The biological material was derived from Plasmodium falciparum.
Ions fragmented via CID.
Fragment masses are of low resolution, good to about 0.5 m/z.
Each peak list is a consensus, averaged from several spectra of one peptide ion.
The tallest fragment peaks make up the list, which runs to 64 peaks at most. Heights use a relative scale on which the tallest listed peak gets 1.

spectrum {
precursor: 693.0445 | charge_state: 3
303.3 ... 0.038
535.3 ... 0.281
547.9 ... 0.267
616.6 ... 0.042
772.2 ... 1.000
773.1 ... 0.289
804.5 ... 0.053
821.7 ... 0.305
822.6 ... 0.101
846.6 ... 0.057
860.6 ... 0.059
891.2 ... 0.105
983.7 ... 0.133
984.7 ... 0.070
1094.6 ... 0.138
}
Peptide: VAQHVPTLHPHSEELVVGK 90%
Calculated mass: 2076.1116 Da
Share of listed intensity explained: 81%
Bonds covered: 6 of 18
Assignments: 303.3 = y3, 860.6 = y8, 1094.6 = y10, 547.9 = y10(2+), 616.6 = y11(2+), 772.2 = y14(2+), 821.7 = y15(2+), 535.3 = b5, 846.6 = b8, 983.7 = b9, 984.7 = b9+i